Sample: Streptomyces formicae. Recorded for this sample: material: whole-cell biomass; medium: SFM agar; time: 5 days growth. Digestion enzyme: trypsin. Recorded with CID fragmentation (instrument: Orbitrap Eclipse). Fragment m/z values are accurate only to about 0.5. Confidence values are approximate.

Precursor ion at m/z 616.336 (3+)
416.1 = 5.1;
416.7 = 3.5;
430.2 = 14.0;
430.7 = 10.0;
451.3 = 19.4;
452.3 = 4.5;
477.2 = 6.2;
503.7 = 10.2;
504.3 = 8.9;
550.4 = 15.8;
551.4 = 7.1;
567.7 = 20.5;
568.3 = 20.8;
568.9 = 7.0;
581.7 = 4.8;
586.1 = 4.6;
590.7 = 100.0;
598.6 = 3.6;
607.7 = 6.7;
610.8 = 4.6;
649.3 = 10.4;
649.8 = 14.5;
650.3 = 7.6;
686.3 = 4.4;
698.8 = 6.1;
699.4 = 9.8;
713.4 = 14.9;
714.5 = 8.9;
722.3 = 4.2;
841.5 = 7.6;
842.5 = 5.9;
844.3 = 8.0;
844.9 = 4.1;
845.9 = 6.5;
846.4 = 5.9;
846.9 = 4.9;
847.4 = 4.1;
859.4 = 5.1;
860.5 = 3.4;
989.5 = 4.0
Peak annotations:
* 451.3 = y1 +K[TMTpro]
* 550.4 = y2 +V
* 713.4 = y3 +Y
* 841.5 = y4 +Q
* 477.2 = b2 +[TMTpro]-GD
* 722.3 = b5 +TSG
* 859.4 = b6 +H
* 430.2 = b6²⁺
* 503.7 = b7²⁺ +F
* 567.7 = b8²⁺ +Q
* 649.8 = b9²⁺ +Y
* 698.8 = b10²⁺ +V
* 452.3 = y1 13C
* 551.4 = y2 13C
* 714.5 = y3 13C
* 860.5 = b6 13C
Candidates: {"[TMTpro]-GDTSGHFQYVK[TMTpro]": "99%"}
PTMs: a TMTpro tag on the N-terminus and a TMTpro tag on K11 | Molecular formula: C71[13C]14H129N17[15N]4O24 | Explained intensity: 39% | Bond coverage: 7 of 10 | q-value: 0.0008 | Precursor neutral mass: 1845.986 Da | Order not fixed by the main ion series: G1-D2, T3-G5